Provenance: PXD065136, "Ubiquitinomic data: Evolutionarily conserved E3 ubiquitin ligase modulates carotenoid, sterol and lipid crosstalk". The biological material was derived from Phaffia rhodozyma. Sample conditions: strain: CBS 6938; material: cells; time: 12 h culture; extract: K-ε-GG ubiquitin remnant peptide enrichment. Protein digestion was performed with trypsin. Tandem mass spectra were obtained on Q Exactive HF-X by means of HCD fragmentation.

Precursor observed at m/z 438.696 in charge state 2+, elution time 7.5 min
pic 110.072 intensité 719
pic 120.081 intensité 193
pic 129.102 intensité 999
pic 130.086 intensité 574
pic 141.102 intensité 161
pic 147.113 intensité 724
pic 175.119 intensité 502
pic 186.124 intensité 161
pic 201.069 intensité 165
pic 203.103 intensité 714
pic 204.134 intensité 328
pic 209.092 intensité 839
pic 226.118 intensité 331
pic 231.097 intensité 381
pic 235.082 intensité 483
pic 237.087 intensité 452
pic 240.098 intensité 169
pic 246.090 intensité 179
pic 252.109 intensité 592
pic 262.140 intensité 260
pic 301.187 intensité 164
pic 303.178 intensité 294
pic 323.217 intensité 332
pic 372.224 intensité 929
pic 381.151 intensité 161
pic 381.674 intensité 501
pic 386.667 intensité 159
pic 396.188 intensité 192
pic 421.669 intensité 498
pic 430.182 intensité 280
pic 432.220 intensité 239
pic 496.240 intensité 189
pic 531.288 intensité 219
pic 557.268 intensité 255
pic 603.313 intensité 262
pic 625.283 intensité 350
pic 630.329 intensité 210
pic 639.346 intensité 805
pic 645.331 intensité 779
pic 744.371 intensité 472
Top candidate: NHESFDK [almost certain, 99%]
Calculated mass: 875.3773 Da
Cleavages seen: 5 of 6
Source protein: Eukaryotic translation initiation factor 5B (A0A0F7SKR4)
Residues: 1081-1087
Ions assigned:
110.072	imm H
120.081	imm F
129.102	y1-H2O
130.086	y1-NH3
147.113	y1
235.082	b2-NH3
252.109	b2
262.140	y2
381.151	b3
381.674	y6++
430.182	parent-NH3++
496.240	y4
625.283	y5